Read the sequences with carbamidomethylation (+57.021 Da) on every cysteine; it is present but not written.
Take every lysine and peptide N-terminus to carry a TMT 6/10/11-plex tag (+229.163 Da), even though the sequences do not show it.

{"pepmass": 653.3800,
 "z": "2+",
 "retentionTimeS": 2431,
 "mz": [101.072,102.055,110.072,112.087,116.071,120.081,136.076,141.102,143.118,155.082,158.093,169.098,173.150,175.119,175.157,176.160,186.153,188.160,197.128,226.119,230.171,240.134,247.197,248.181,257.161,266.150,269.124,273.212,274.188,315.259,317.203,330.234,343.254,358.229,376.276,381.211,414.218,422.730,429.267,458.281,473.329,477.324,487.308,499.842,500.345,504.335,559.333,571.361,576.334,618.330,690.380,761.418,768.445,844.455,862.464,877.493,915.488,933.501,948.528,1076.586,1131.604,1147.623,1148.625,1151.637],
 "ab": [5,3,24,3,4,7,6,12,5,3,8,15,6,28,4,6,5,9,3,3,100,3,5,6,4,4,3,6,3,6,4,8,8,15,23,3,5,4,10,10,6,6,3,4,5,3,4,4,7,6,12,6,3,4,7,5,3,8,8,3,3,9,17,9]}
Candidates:
1. QAFNATAVVR (near certain)
Chemical formula: C55[13C]4H97N16[15N]O16 | Mass error: +3.9 ppm | Explained intensity: 47% | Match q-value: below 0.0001 | Order taken from the database: none
Fragment matches: Q immonium 101.07; R-17 immonium 112.09; F immonium 120.08; y1-17 158.09; y1 175.12; tag ion 230.17; y2-17 257.16; y2 274.19; a1 330.23; b1 358.23; b2 429.27; b3 576.33; b4 690.38; b5 761.42; b6-18 844.46; b6 862.46; y8 877.49; b7-18 915.49; b7 933.50; y9 948.53

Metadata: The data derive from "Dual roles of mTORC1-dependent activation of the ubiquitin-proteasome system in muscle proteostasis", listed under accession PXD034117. In terms of species, the sample is from Mus musculus. Conditions of this sample: material: skeletal muscle. Digestion protease: trypsin. Mass spectrometer used: Q Exactive HF.